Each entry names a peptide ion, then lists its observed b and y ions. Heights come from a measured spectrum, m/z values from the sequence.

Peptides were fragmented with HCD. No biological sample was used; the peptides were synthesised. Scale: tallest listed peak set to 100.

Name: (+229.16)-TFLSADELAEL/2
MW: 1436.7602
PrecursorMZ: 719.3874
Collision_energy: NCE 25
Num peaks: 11
132.10 2 y1
261.14 16 y2
332.18 7 y3
478.29 3 b2
591.37 19 b3
678.40 4 b4
749.44 13 b5
864.47 20 b6
993.51 100 b7
1106.59 43 b8
1177.63 34 b9

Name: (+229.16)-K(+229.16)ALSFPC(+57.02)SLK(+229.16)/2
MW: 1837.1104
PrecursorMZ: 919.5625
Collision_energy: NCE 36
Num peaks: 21
376.28 69 y1
489.36 17 y2
503.33 7 b5++
576.39 18 y3
587.43 62 b1
631.87 5 b7++
658.47 29 b2
675.39 9 b8++
731.93 5 b9++
736.42 8 y4
771.55 35 b3
833.48 100 y5
858.58 35 b4
980.54 24 y6
1005.65 50 b5
1067.58 30 y7
1180.66 15 y8
1251.70 29 y9
1262.73 6 b7
1349.77 9 b8
1462.85 14 b9

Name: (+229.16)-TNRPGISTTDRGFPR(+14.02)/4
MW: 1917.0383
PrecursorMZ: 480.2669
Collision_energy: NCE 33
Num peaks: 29
189.13 11 y1
286.19 15 y2
301.18 69 b3++
323.69 96 y5++
331.22 13 b1
378.22 2 b5++
381.21 4 y6++
431.73 2 y7++
433.26 5 y3
434.76 6 b6++
439.90 22 y12+++
445.26 14 b2
476.93 17 b11+++
478.28 12 b7++
482.25 15 y8++
490.28 50 y4
491.94 3 y13+++
495.94 5 b12+++
525.77 61 y9++
528.80 14 b8++
529.95 5 y14+++
544.96 21 b13+++
577.31 7 b14+++
579.33 12 b9++
582.31 24 y10++
601.36 5 b3
610.82 31 y11++
636.84 74 b10++
659.35 100 y12++

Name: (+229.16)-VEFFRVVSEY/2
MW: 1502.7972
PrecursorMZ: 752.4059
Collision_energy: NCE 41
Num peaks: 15
182.08 16 y1
329.24 32 b1
398.16 3 y3
450.23 3 y7++
454.76 47 b5++
458.28 67 b2
504.30 8 b6++
553.83 9 b7++
597.35 8 b8++
605.35 100 b3
661.87 10 b9++
899.46 10 y7
908.52 4 b5
1046.53 28 y8
1175.57 27 y9

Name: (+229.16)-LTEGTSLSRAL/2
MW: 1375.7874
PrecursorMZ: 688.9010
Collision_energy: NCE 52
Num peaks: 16
132.10 25 y1
203.14 18 y2
343.25 100 b1
359.24 12 y3
444.30 48 b2
446.27 13 y4
559.36 6 y5
573.34 47 b3
630.37 49 b4
646.39 4 y6
731.41 32 b5
747.44 3 y7
804.46 10 y8
818.45 19 b6
933.50 2 y9
1034.55 4 y10

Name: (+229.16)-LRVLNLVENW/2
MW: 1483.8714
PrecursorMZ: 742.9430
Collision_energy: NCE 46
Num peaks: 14
205.10 16 y1
319.14 4 y2
343.25 14 b1
413.28 100 b5++
469.82 32 b6++
499.36 20 b2
519.36 11 b7++
583.88 11 b8++
598.42 6 b3
711.51 12 b4
825.55 94 b5
938.63 26 b6
1037.70 8 b7
1166.75 8 b8

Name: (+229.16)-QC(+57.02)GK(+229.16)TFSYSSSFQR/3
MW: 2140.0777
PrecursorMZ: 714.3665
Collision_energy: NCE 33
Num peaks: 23
120.08 33 immonium F
175.12 100 y1
358.23 62 b1
466.77 41 b4++
517.30 43 b5++
518.26 17 b2
575.28 6 b3
590.83 63 b6++
624.31 17 y5
634.35 73 b7++
711.34 27 y6
715.88 51 b8++
759.39 38 b9++
802.91 42 b10++
812.42 40 y12++
846.43 80 b11++
874.41 20 y7
892.44 73 y13++
919.96 32 b12++
961.44 35 y8
983.99 67 b13++
1108.51 20 y9
1209.55 12 y10

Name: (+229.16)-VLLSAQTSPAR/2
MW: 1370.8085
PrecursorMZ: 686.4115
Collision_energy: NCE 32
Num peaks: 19
175.12 40 y1
246.16 1 y2
329.24 100 b1
343.21 15 y3
430.24 12 y4
442.32 63 b2
531.29 9 y5
555.41 44 b3
642.44 24 b4
659.35 10 y6
713.48 18 b5
730.38 18 y7
817.42 53 y8
841.53 22 b6
930.50 47 y9
942.58 16 b7
1029.61 23 b8
1043.58 85 y10
1197.70 10 b10

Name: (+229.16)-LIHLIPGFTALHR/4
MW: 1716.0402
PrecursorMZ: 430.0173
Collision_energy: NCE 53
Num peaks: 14
156.59 5 y2++
175.12 46 y1
213.13 1 y3++
297.20 39 b3++
312.18 18 y2
343.25 100 b1
353.74 4 b4++
425.26 9 y3
456.34 95 b2
496.30 7 y4
593.40 34 b3
597.35 3 y5
706.48 4 b4
801.44 2 y7

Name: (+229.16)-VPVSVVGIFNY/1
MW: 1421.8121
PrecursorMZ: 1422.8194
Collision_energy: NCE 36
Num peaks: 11
296.12 3 y2
329.24 100 b1
426.29 9 b2
525.36 20 b3
612.39 61 b4
711.46 35 b5
810.53 23 b6
867.55 43 b7
980.63 10 b8
1127.70 2 b9
1241.75 1 b10

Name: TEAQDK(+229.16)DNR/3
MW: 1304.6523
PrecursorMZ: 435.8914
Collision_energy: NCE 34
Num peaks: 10
175.12 3 y1
231.10 17 b2
289.16 30 y2
302.13 2 b3
381.23 11 y4++
404.19 3 y3
438.74 13 y5++
502.77 15 y6++
538.29 100 y7++
602.81 17 y8++

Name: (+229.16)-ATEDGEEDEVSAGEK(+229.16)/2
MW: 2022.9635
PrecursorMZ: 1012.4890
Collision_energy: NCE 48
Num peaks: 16
301.21 100 b1
376.28 50 y1
402.26 38 b2
505.32 9 y2
531.30 24 b3
562.34 19 y3
633.38 10 y4
646.32 55 b4
703.35 12 b5
720.41 12 y5
819.48 3 y6
832.39 13 b6
948.52 2 y7
961.43 5 b7
1076.46 18 b8
1205.50 5 b9

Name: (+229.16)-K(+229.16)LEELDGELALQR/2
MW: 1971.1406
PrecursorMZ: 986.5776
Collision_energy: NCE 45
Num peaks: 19
175.12 85 y1
303.18 12 y2
416.26 10 y3
487.30 13 y4
587.43 43 b1
593.86 41 b6++
600.38 33 y5
622.37 22 b7++
686.89 45 b8++
743.43 8 b9++
786.45 100 y7
829.55 13 b3
901.47 6 y8
958.60 13 b4
1014.56 13 y9
1186.71 14 b6
1243.73 12 b7
1372.77 14 b8
1385.73 7 y12